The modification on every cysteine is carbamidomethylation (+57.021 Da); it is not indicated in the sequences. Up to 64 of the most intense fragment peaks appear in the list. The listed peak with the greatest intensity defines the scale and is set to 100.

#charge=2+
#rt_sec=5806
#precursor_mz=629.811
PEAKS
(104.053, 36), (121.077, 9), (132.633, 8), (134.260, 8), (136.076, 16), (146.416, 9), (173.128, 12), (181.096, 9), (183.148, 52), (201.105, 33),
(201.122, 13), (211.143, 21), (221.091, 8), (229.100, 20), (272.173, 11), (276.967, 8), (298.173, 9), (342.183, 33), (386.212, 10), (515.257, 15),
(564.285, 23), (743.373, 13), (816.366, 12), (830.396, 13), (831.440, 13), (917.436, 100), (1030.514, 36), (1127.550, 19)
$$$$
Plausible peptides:
- MPISSDLENPR | confident, 99%
Mods: none | Theoretical neutral mass: 1257.6023 Da | Bonds covered: 8 of 10 | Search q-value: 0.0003 | Taxon: Physcomitrium patens | Order taken from the database: D6-L7, P10-R11
Explained peaks: 104.053 is Imm-M, 173.128 is internal IS-CO, 183.148 is internal PI-CO, 201.105 is a2, 201.122 is internal IS, 211.143 is internal PI, 229.100 is b2, 272.173 is y2, 342.183 is b3, 386.212 is y3, 515.257 is y4, 564.285 is y10++, 743.373 is y6, 830.396 is y7, 917.436 is y8, 1030.514 is y9, 1127.550 is y10

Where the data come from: In terms of species, the sample is from Physcomitrium patens. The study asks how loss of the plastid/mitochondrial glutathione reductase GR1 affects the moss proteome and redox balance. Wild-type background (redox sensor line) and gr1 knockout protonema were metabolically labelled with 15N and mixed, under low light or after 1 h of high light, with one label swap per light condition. The sample: material: protonema; treatment: high light; time: 1 h; mixed genotypes: wild type background (plastid roGFP2 sensor line) and gr1 knockout. The sample was digested using trypsin. Fragmentation: HCD; instrument: Q Exactive.